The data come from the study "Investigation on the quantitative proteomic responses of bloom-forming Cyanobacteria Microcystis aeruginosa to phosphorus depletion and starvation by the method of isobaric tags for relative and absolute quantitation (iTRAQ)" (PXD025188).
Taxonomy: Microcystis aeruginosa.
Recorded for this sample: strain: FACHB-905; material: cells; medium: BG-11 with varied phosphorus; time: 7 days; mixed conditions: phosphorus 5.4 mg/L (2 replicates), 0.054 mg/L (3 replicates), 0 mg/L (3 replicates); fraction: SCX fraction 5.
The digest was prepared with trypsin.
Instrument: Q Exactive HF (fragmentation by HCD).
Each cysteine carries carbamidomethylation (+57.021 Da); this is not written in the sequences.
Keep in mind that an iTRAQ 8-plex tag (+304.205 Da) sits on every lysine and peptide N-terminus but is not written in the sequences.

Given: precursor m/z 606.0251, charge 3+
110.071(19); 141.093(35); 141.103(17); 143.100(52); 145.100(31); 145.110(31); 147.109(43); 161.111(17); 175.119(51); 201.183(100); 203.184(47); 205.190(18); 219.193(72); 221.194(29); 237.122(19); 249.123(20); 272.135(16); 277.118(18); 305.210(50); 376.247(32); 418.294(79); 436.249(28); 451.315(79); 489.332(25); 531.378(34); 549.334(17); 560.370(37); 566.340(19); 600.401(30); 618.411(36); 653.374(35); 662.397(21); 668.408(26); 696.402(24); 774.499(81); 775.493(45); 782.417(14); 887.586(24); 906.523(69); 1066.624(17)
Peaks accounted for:
  305.210 tag ion
  418.294 b1
  451.315 y1
  531.378 b2
  566.340 y2
  600.401 b3-H2O
  618.411 b3
  653.374 y3
  774.499 b5
  782.417 y4
  887.586 b6
Matches: {"ILSVGLFESDK": "99%"}
Modifications: only the fixed ones | Mass error: -3.8 ppm | Share of listed intensity explained: 33% | Bonds covered: 9 of 10 | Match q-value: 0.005 | Protein's organism: Microcystis aeruginosa | Precursor neutral mass: 1815.053 Da | Termini: one end was not made by the enzyme | Order not fixed by the main ion series: V4-G5